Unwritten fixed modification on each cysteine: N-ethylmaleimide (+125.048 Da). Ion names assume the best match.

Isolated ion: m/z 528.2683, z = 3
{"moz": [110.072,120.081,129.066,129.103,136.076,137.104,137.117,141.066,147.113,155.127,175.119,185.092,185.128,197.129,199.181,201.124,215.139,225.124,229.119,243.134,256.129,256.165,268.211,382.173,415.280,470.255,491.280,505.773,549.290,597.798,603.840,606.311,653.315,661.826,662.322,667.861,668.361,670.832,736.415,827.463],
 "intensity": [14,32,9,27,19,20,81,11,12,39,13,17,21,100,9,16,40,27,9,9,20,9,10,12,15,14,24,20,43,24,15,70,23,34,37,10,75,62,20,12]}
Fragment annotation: [(155.13, "y1+ +K[+8.0142]"), (268.21, "y2+ +L"), (415.28, "y3+ +F"), (470.26, "y7++"), (505.77, "y8++ +A"), (549.29, "y9++ +S"), (606.31, "y10++ +N"), (670.83, "y11++ +E"), (243.13, "b2+ +EL"), (137.12, "y1-H2O+"), (597.80, "y10-NH3++"), (661.83, "y11-H2O++"), (662.32, "y11-NH3++"), (225.12, "b2-H2O+"), (215.14, "a2+"), (120.08, "F immonium")]
Candidates, best first:
- ELENSADR[+10.0083]QDFLK[+8.0142] 99%
PTMs: a heavy SILAC label on R8 and a heavy SILAC label on K13 | Chemical formula: C54[13C]12H105N13[15N]6O25 | Theoretical neutral mass: 1581.7754 Da | Explained intensity: 52% | Bond coverage: 8 of 12 | Neutral mass: 1581.783 Da | Stretches of unproven order: E1-L2, D7-D10

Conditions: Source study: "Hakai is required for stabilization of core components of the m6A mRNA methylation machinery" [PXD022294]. The origin of the sample is Drosophila melanogaster. Sample conditions: strain: S2R+; material: cells; silac mix: Hakai knockdown (heavy) vs lacZ control knockdown (light), forward. Digested with trypsin. Instrument: Q Exactive Plus (fragmentation by HCD).